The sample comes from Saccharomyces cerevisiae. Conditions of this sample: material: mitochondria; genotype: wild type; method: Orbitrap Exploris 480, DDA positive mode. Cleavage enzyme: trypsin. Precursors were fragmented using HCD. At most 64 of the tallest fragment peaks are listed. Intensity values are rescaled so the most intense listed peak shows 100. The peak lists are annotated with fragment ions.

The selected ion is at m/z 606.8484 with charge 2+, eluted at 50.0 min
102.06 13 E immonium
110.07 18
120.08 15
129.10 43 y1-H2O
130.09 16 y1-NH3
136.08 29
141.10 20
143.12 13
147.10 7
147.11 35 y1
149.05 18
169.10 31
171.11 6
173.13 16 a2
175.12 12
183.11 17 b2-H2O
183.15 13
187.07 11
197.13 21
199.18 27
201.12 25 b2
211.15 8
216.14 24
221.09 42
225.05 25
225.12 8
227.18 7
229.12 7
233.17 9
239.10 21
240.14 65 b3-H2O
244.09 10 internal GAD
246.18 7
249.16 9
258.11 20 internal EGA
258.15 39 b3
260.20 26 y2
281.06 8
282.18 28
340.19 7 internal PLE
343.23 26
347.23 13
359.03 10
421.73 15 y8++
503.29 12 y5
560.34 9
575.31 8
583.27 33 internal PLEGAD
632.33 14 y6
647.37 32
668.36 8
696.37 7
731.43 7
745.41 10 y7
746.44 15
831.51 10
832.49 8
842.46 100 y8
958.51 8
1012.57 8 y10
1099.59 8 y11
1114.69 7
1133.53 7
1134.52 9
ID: LSGLPLEGADIK - 0.99
Mods: none
Formula: C54H93N13O18
Error: +5.0 ppm
Matched intensity: 46%
Backbone bonds with an ion: 9 of 11
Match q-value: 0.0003
Observed mass: 1211.682 Da
Stretches of unproven order: G8-D10